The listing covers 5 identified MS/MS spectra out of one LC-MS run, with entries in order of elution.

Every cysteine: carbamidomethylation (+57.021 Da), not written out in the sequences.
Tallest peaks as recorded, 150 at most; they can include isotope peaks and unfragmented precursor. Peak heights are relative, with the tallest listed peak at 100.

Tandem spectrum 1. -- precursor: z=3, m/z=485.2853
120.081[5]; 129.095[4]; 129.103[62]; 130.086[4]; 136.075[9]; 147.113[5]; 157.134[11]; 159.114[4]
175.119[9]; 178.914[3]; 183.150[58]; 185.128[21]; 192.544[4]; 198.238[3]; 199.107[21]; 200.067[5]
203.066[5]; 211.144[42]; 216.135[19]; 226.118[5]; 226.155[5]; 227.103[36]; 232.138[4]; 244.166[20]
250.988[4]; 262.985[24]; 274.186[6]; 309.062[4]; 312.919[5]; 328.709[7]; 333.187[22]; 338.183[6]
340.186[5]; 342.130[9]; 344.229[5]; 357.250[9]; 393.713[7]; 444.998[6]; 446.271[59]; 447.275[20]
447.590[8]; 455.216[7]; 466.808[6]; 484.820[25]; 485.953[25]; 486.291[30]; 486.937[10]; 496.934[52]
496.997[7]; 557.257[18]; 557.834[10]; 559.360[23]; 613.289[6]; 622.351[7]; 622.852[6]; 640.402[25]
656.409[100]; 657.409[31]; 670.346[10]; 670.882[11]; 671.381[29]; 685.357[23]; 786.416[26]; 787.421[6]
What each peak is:
- 175.12: y1
- 232.14: y2
- 333.19: y3
- 446.27: y4
- 559.36: y5
- 656.41: y6
- 328.71: y6++
- 557.83: y10++
- 622.35: y11++
- 670.88: y12++
- 447.59: y12+++
- 211.14: b2
- 340.19: b3
- 455.22: b4
- 670.35: b6
- 183.15: a2
- 199.11: int(PE-CO)
- 203.07: int(DS)
- 216.14: int(SK)
- 226.16: int(KP)
- 227.10: int(PE)
- 342.13: int(PED)
- 344.23: int(SKK)
- 557.26: int(PEDSK)
- 685.36: int(PEDSKK)
- 447.28: y4 isotope
- 622.85: y11++ isotope
- 657.41: y6 isotope
Putative IDs:
1. LPEDSKKPLLTGR, 0.99
Bonds covered: 11 of 12
Measured neutral mass: 1452.834 Da

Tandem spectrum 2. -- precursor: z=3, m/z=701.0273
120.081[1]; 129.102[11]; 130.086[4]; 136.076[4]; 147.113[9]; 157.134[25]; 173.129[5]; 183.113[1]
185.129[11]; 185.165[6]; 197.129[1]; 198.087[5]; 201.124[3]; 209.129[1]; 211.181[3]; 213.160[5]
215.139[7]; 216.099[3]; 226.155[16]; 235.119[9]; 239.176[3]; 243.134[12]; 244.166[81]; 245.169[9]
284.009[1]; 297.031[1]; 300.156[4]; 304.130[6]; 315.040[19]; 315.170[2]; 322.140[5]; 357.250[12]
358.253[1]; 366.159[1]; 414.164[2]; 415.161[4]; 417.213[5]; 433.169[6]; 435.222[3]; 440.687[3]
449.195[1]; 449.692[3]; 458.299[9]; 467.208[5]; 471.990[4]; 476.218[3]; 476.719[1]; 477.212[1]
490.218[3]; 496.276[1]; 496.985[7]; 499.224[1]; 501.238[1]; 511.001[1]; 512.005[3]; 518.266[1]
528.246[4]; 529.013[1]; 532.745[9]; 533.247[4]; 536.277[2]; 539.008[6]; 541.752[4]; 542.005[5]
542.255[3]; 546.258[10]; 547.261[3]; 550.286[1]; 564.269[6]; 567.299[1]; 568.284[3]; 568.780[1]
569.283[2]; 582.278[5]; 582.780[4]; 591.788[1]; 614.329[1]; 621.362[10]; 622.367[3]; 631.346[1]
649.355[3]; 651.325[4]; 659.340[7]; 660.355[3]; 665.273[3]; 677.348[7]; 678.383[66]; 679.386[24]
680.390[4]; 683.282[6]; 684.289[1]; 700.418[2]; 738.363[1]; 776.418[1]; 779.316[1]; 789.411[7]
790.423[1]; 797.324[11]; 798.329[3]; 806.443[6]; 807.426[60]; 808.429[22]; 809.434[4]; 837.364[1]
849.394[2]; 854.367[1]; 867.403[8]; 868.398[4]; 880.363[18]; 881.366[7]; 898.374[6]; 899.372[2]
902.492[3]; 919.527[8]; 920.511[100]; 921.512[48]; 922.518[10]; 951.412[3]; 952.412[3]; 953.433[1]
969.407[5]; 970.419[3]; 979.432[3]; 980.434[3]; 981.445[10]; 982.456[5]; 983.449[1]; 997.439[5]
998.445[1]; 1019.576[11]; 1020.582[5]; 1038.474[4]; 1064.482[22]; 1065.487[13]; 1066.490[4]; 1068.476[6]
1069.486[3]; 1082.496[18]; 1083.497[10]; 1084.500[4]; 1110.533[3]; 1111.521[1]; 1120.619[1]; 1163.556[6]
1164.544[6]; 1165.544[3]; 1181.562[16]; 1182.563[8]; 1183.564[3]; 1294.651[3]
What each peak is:
- 147.11: y1
- 244.17: y2
- 357.25: y3
- 458.30: y4
- 621.36: y5
- 678.38: y6
- 807.43: y7
- 920.51: y8
- 1019.58: y9
- 1120.62: y10
- 677.35: y18+++
- 185.13: b2
- 550.29: b5
- 651.33: b6
- 738.36: b7
- 867.40: b8
- 981.45: b9
- 1082.50: b10
- 541.75: b10++
- 1181.56: b11
- 1294.65: b12
- 129.10: y1-H2O
- 130.09: y1-NH3
- 226.16: y2-H2O
- 789.41: y7-H2O
- 902.49: y8-H2O
- 849.39: b8-H2O
- 1064.48: b10-H2O
- 532.75: b10-H2O++
- 1163.56: b11-H2O
- 1164.54: b11-NH3
- 582.28: b11-H2O++
- 157.13: a2
- 173.13: int(TV-CO)
- 183.11: int(TV-H2O)
- 185.17: int(VL-CO)
- 197.13: int(TI-H2O)
- 198.09: int(NT-H2O)
- 201.12: int(TV)
- 213.16: int(VL)
- 215.14: int(TI)
- 216.10: int(NT)
- 235.12: int(PH)
- 243.13: int(LQ[Deamidated])
- 300.16: int(LQ[Deamidated]G)
- 304.13: int(GYT-H2O)
- 315.17: int(NTV)
- 322.14: int(GYT)
- 366.16: int(PHM)
- 435.22: int(GYTI)
- 467.21: int(PHMT)
- 683.28: int(PHMTSE)
- 136.08: imm(Y)
- 245.17: y2 isotope
- 358.25: y3 isotope
- 533.25: b10-H2O++ isotope
- 542.26: b10++ isotope
- 582.78: b11-H2O++ isotope
- 622.37: y5 isotope
- 679.39: y6 isotope
- 680.39: y6 2nd isotope
- 684.29: int(PHMTSE) isotope
- 808.43: y7 isotope
- 809.43: y7 2nd isotope
- 921.51: y8 isotope
- 922.52: y8 2nd isotope
- 982.46: b9 isotope
- 1020.58: y9 isotope
- 1065.49: b10-H2O isotope
- 1066.49: b10-H2O 2nd isotope
- 1083.50: b10 isotope
- 1084.50: b10 2nd isotope
- 1165.54: b11-NH3 isotope
- 1182.56: b11 isotope
- 1183.56: b11 2nd isotope
Putative IDs:
1. AIPHMTSENTVLQ[Deamidated]GYTIPK, 0.99
Bonds covered: 16 of 18
Measured neutral mass: 2100.060 Da

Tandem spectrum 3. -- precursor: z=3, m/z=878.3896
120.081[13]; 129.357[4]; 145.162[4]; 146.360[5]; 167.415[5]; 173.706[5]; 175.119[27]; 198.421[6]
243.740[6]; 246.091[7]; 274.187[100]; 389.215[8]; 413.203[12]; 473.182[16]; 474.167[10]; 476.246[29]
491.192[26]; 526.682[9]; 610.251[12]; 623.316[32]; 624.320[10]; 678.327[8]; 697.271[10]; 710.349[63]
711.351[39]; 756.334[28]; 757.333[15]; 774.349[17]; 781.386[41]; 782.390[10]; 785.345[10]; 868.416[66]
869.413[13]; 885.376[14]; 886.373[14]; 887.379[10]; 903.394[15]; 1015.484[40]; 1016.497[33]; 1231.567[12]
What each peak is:
- 175.12: y1
- 274.19: y2
- 389.22: y3
- 476.25: y4
- 623.32: y5
- 710.35: y6
- 781.39: y7
- 868.42: y8
- 1015.48: y9
- 1231.57: y11
- 491.19: b5
- 774.35: b8
- 903.39: b9
- 473.18: b5-H2O
- 474.17: b5-NH3
- 756.33: b8-H2O
- 885.38: b9-H2O
- 246.09: int(MN)
- 413.20: int(PSVE)
- 120.08: imm(F)
- 624.32: y5 isotope
- 711.35: y6 isotope
- 757.33: b8-H2O isotope
- 782.39: y7 isotope
- 869.41: y8 isotope
- 886.37: b9-H2O isotope
- 887.38: b9-H2O 2nd isotope
Putative IDs:
1. SGMNTPSVEPSDQASEFSASFSDVR isolated at M+1, 0.90
Bonds covered: 13 of 24
Measured neutral mass: 2632.147 Da (M+1 peak)

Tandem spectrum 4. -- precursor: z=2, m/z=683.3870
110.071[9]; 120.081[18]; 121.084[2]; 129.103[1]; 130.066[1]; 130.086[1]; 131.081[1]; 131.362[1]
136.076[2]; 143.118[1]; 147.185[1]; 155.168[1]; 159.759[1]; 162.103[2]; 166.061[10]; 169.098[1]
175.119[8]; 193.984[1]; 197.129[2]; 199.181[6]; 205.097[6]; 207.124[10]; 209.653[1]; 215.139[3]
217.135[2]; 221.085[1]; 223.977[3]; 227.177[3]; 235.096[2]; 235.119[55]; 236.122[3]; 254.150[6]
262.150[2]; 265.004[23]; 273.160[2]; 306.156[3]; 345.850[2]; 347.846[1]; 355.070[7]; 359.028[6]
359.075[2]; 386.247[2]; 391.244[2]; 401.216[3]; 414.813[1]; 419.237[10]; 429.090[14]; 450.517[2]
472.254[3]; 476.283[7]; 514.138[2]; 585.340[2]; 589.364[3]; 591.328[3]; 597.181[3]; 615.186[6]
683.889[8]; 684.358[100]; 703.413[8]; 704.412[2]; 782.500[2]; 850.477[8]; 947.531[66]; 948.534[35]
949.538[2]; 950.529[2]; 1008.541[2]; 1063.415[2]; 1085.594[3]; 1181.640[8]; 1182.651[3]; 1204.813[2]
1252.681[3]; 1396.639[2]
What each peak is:
- 175.12: y1
- 262.15: y2
- 476.28: y4
- 589.36: y5
- 703.41: y6
- 850.48: y7
- 947.53: y8
- 1181.64: y10
- 591.33: y10++
- 1252.68: y11
- 419.24: b4
- 391.24: a4
- 169.10: int(AP)
- 197.13: int(IT-H2O)
- 207.12: int(PH-CO)
- 215.14: int(IT)
- 235.12: int(PH)
- 306.16: int(APH)
- 472.25: int(PFNI)
- 110.07: imm(H)
- 120.08: imm(F)
- 121.08: imm(F) isotope
- 236.12: int(PH) isotope
- 704.41: y6 isotope
- 948.53: y8 isotope
- 949.54: y8 2nd isotope
- 1182.65: y10 isotope
Putative IDs:
1. LAPHPFNITISR, 0.99
Bonds covered: 9 of 11
Measured neutral mass: 1364.759 Da

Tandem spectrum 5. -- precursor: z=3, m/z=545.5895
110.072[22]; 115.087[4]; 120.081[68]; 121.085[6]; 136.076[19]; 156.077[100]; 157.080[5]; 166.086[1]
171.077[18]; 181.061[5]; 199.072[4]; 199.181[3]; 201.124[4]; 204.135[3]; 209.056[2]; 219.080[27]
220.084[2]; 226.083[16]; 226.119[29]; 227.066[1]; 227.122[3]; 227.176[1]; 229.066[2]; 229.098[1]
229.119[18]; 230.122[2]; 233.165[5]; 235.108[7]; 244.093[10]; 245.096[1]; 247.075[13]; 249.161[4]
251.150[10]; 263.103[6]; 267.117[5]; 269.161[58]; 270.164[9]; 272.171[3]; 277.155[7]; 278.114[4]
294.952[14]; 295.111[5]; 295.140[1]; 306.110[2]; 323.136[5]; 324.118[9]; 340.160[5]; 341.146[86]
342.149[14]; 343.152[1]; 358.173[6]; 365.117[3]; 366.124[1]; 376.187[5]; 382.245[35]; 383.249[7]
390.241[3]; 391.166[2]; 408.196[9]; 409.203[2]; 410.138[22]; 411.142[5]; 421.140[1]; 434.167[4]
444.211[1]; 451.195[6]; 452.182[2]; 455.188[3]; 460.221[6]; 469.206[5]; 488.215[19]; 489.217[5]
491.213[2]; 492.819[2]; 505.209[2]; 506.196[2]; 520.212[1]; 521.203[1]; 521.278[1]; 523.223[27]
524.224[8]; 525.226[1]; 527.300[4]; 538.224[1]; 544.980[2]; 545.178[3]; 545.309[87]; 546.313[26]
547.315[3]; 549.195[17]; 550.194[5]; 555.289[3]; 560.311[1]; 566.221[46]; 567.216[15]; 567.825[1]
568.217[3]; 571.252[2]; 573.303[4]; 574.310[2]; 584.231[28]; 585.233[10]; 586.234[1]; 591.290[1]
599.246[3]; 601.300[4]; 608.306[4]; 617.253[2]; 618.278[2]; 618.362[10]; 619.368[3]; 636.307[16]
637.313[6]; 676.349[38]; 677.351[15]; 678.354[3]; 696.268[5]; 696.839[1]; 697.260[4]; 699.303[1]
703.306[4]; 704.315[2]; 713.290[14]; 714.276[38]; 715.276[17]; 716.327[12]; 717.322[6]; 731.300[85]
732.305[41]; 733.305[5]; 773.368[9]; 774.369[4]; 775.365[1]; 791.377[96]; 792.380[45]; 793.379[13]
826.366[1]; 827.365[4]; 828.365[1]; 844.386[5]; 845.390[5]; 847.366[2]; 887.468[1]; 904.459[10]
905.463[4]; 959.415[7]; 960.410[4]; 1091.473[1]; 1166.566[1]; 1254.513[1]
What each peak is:
- 156.08: y1
- 269.16: y2
- 382.25: y3
- 676.35: y5
- 791.38: y6
- 904.46: y7
- 1166.57: y9
- 244.09: b2
- 341.15: b3
- 469.21: b4
- 584.23: b5
- 731.30: b6
- 844.39: b7
- 959.42: b8
- 251.15: y2-H2O
- 527.30: y4-H2O
- 773.37: y6-H2O
- 226.08: b2-H2O
- 227.07: b2-NH3
- 323.14: b3-H2O
- 324.12: b3-NH3
- 451.20: b4-H2O
- 452.18: b4-NH3
- 566.22: b5-H2O
- 713.29: b6-H2O
- 714.28: b6-NH3
- 827.37: b7-NH3
- 703.31: a6
- 199.18: int(LL-CO)
- 201.12: int(ID-CO)
- 219.08: int(DM-CO)
- 226.12: int(PQ)
- 227.18: int(LL)
- 229.12: int(ID)
- 235.11: int(DF-CO)
- 247.08: int(DM)
- 249.16: int(YL-CO)
- 263.10: int(DF)
- 267.12: int(MY-CO)
- 277.16: int(YL)
- 295.11: int(MY)
- 340.16: int(NPQ)
- 376.19: int(DFI)
- 390.24: int(YLL)
- 408.20: int(MYL)
- 410.14: int(DMY)
- 455.19: int(NPQD)
- 488.22: int(PQDF)
- 491.21: int(DFID)
- 521.28: int(MYLL)
- 523.22: int(IDMY)
- 601.30: int(PQDFI)
- 716.33: int(PQDFID)
- 110.07: imm(H)
- 120.08: imm(F)
- 136.08: imm(Y)
- 121.09: imm(F) isotope
- 157.08: y1 isotope
- 220.08: int(DM-CO) isotope
- 227.12: int(PQ) isotope
- 230.12: int(ID) isotope
- 245.10: b2 isotope
- 270.16: y2 isotope
- 342.15: b3 isotope
- 343.15: b3 2nd isotope
- 383.25: y3 isotope
- 409.20: int(MYL) isotope
- 411.14: int(DMY) isotope
- 489.22: int(PQDF) isotope
- 524.22: int(IDMY) isotope
- 525.23: int(IDMY) 2nd isotope
- 585.23: b5 isotope
- 586.23: b5 2nd isotope
- 677.35: y5 isotope
- 678.35: y5 2nd isotope
- 704.32: a6 isotope
- 715.28: b6-NH3 isotope
- 732.31: b6 isotope
- 733.31: b6 2nd isotope
- 774.37: y6-H2O isotope
- 792.38: y6 isotope
- 793.38: y6 2nd isotope
- 828.37: b7-NH3 isotope
- 845.39: b7 isotope
- 905.46: y7 isotope
- 960.41: b8 isotope
Putative IDs:
1. ENPQDFIDMYLLH, 0.99
Bonds covered: 10 of 12
Measured neutral mass: 1633.747 Da

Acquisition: The specimen is from Homo sapiens. Fragmentation type: HCD.